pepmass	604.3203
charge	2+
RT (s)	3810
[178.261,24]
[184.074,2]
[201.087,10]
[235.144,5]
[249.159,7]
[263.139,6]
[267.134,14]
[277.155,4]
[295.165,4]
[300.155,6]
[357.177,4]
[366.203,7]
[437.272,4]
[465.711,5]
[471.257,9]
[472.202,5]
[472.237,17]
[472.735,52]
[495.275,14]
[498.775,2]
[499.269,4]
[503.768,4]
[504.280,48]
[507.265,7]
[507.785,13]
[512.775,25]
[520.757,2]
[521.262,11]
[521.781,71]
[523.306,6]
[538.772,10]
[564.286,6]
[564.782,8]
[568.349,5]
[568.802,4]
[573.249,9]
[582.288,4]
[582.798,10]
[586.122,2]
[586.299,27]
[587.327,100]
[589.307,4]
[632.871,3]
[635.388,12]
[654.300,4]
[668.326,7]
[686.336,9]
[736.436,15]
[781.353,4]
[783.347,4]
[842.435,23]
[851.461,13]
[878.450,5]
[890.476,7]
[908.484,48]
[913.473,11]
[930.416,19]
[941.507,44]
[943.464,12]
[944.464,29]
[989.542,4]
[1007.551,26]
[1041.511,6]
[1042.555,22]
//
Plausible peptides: {"AEVGDTIRVTF": "99%"}
Mods: none
Molecular formula: C53H86N14O18
Calculated monoisotopic mass: 1206.6245 Da
Intensity explained: 50%
Source protein: Ceruloplasmin (CP, P00450)
Taxon: Homo sapiens
Neutral mass: 1206.626 Da
Order not fixed by the main ion series: none
Assignments:
- 521.781: b10++
- 504.280: y9++
- 908.484: y8
- 941.507: b9
- 1007.551: y9
- 512.775: b10-H2O++
- 842.435: b8
- 1042.555: b10
- 736.436: y6
- 267.134: y2
- 495.275: y9-H2O++
- 851.461: y7
- 635.388: y5
- 201.087: b2
- 573.249: b6
- 686.336: b7
- 471.257: b9++
- 668.326: b7-H2O
- 366.203: y3
- 890.476: y8-H2O
- 300.155: b3
- 472.202: b5
- 989.542: y9-H2O
- 357.177: b4
- 568.802: y10++

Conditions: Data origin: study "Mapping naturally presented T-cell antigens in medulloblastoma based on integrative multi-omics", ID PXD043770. In terms of species, the sample is from Homo sapiens. Conditions of this sample: material: brain tumor tissue; clinical group: medulloblastoma; extract: HLA class I immunoprecipitation (W6/32). There was no protease digestion in this experiment. Setup: Orbitrap Fusion Lumos, CID.